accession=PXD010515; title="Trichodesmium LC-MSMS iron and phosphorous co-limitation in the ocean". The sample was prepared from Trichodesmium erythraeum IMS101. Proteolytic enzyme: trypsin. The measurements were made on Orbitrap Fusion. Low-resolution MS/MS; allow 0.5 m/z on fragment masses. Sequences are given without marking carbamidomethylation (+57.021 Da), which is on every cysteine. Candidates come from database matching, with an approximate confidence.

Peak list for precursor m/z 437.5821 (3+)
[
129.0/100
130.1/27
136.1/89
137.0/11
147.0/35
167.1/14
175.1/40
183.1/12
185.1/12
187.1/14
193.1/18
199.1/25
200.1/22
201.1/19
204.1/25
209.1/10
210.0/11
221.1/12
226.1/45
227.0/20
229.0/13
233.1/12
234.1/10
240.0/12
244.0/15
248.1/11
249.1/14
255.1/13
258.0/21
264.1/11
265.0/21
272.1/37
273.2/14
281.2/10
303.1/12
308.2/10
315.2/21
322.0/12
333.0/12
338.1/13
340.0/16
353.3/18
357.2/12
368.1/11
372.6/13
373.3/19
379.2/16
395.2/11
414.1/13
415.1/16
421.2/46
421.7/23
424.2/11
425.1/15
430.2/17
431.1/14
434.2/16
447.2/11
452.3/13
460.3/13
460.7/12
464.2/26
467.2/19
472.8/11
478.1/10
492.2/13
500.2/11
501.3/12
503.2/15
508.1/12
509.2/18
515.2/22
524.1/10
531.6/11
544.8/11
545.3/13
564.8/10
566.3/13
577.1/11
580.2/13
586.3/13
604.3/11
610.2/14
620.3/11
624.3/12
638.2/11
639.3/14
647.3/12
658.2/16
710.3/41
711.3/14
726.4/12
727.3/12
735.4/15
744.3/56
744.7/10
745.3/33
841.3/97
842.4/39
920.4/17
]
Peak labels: y1 +K = 147.0, y2 +G = 204.1, y3 +E = 333.0, y4 +N = 447.2, y6 +SL = 647.3, y7 +P = 744.3, y7++ = 372.6, y8 +P = 841.3, y8++ = 421.2, y1-H2O = 129.0, b2-H2O = 209.1, a2 = 199.1, y8 isotope = 842.4
Candidates, best first:
#1 ILDKPPSLNEGK, 99%
Modified residues: none
Elemental formula: C58H99N15O19
Precursor error: +0.2 ppm
Matched intensity: 25%
Source protein: DUF3352 domain-containing protein (Tery_0595, Q118N5)
Residues: 154-165
Protein's organism: Trichodesmium erythraeum
Observed mass: 1309.724 Da
Order not fixed by the main ion series: I1-K4, S7-L8